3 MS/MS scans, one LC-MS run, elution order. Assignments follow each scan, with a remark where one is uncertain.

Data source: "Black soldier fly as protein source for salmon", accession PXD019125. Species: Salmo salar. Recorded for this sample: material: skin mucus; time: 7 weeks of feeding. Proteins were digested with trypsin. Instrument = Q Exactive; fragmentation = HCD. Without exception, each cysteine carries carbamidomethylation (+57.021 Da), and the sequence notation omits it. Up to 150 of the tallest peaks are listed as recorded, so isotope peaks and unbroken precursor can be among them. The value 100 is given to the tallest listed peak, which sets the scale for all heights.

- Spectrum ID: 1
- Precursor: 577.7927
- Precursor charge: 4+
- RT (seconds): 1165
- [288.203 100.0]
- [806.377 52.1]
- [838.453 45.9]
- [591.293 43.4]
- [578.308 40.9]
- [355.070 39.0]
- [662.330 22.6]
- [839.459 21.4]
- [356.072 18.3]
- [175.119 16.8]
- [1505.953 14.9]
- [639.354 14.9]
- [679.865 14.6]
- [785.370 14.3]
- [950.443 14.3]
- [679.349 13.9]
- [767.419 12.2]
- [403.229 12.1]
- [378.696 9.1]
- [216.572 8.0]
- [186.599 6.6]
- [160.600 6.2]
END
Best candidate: FARSEASGSGVEYKAQHVDLR isolated at M+1 - high, 99%
Fragment ions: 175.12 is y1, 288.20 is y2, 403.23 is y3, 639.35 is y5, 767.42 is y6, 838.45 is y7, 591.29 is b5, 662.33 is b6, 806.38 is b8, 950.44 is b10, 839.46 is y7 iso1

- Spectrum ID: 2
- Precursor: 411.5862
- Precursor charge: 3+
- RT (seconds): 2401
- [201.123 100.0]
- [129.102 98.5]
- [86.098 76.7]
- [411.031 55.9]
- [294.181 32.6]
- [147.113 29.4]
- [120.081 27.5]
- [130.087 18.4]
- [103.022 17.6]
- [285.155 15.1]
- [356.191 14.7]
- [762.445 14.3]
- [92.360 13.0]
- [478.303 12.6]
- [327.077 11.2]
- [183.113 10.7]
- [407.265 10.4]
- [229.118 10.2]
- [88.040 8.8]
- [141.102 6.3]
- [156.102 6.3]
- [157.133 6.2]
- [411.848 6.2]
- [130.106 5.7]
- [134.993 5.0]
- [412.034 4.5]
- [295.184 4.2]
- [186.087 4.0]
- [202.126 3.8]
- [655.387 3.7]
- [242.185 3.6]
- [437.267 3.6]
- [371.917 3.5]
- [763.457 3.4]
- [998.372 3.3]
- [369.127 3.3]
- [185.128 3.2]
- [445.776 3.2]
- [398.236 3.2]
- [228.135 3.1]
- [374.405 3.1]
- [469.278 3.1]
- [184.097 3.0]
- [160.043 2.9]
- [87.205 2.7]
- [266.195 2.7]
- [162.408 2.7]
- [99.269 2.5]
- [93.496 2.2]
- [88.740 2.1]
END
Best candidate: DLLKANVAIFK isolated at M+1 - high, 99%
Fragment ions: 147.11 is y1, 294.18 is y2, 407.27 is y3, 478.30 is y4, 762.45 is y7, 445.78 is y8²⁺, 229.12 is b2, 129.10 is y1-H2O, 130.09 is y1-NH3, 437.27 is y8-NH3²⁺, 88.04 is a1, 201.12 is a2, 157.13 is int. AI-CO, 185.13 is int. AI, 186.09 is int. AN, 242.19 is int. LK, 285.16 is int. ANV, 356.19 is int. ANVA, 86.10 is L/I immonium, 120.08 is F immonium, 130.11 is y1-H2O iso1, 202.13 is a2 iso1, 295.18 is y2 iso1

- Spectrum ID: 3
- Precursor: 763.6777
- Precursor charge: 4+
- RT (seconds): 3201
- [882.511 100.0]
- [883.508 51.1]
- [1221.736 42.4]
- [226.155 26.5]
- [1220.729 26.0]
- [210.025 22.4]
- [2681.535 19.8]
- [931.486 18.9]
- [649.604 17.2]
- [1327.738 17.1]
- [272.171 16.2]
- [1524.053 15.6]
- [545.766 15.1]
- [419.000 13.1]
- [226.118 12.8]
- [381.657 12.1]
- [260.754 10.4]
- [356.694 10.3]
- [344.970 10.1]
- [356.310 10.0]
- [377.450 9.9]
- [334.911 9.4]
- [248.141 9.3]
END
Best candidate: SPQYPAFLHPEAPAPLLPKIPALLSEPR isolated at M+2 - low, 60%
Fragment ions: 272.17 is y2, 882.51 is y8, 1220.73 is y11, 883.51 is y8 iso1, 1221.74 is y11 iso1